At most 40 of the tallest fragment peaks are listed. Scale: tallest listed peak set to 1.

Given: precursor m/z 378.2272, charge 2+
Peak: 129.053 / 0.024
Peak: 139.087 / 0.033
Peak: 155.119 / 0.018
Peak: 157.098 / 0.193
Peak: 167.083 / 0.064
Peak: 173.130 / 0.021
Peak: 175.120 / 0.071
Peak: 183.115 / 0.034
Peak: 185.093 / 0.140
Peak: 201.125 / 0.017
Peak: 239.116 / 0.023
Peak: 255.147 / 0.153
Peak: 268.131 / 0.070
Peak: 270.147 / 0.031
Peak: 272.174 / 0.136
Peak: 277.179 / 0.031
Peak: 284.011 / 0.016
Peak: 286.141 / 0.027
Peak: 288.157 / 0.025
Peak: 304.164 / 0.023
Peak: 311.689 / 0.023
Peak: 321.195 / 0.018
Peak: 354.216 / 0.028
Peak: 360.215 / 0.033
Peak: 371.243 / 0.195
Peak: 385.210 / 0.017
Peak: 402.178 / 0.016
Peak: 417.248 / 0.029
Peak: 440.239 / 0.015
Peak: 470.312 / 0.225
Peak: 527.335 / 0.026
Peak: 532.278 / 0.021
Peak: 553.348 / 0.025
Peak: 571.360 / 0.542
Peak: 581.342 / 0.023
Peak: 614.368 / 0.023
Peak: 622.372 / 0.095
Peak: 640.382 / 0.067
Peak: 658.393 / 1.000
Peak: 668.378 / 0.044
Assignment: PSTVVPR (99%)
Calculated monoisotopic mass: 754.4337 Da
Precursor error: +8.1 ppm
Explained intensity: 86%
Bonds covered: 6 of 6
From protein: Killer cell immunoglobulin-like receptor 3DL2 (KIR3DL2, P43630)
Measured neutral mass: 754.440 Da
Order not fixed by the main ion series: none
Peak assignments: 157.098: a2, 167.083: b2-H2O, 173.130: internal TV-CO, 175.120: y1, 183.115: internal TV-H2O, 185.093: b2, 201.125: internal TV, 255.147: y2-NH3, 268.131: b3-H2O, 270.147: internal STV-H2O, 272.174: y2, 277.179: y5-H2O^2+, 286.141: b3, 288.157: internal STV, 354.216: y3-NH3, 371.243: y3, 385.210: b4, 470.312: y4, 553.348: y5-H2O, 571.360: y5, 640.382: y6-H2O, 658.393: y6

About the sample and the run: Derived from Homo sapiens. The protease here was trypsin. Method used for fragmentation: HCD.